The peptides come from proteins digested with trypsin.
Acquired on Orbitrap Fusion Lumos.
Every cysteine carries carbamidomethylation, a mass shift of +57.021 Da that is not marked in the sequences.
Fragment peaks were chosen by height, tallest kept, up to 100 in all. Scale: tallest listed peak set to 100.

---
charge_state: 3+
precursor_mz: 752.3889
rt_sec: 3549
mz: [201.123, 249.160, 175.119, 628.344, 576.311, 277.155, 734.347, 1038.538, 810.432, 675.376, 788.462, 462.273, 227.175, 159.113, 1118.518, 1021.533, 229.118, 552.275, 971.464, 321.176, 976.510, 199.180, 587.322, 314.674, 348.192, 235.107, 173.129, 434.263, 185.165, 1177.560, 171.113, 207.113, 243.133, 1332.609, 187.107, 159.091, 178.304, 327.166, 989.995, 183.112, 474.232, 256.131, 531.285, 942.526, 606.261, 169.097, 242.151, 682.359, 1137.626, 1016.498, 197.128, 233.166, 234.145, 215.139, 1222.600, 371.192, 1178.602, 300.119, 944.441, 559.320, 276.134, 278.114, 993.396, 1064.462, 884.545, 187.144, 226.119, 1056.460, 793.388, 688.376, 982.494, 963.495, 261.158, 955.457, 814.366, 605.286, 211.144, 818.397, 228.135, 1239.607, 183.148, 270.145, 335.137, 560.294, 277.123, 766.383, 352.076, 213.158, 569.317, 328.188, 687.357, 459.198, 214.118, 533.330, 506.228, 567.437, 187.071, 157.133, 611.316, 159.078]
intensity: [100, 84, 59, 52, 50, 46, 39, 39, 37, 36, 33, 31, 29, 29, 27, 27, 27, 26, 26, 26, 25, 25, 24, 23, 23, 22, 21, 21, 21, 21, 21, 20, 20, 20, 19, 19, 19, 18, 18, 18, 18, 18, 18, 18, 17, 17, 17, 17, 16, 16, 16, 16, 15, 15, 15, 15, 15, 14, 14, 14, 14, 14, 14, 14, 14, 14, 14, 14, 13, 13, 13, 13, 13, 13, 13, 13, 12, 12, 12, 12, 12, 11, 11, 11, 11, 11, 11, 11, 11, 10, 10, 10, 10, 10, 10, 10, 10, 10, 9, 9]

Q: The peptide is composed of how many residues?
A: The peptide has 20 residues.

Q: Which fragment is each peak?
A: 234.145: y2 | 242.151: AVA internal | 249.160: a2 | 277.155: b2 | 321.176: y3 | 328.188: VDI internal | 348.192: b3 | 434.263: y4 | 506.228: DIYN internal | 533.330: y5 | 569.317: y10++ | 587.322: b6-H2O | 810.432: y7 | 971.464: b9 | 989.995: y18++ | 1021.533: y9-NH3 | 1038.538: y9 | 1118.518: b10 | 1137.626: y10 | 1332.609: b12

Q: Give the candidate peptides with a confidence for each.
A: YLAVASHDNFVDIYNVLSSK - 0.90

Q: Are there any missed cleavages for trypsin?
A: Missed sites: 0.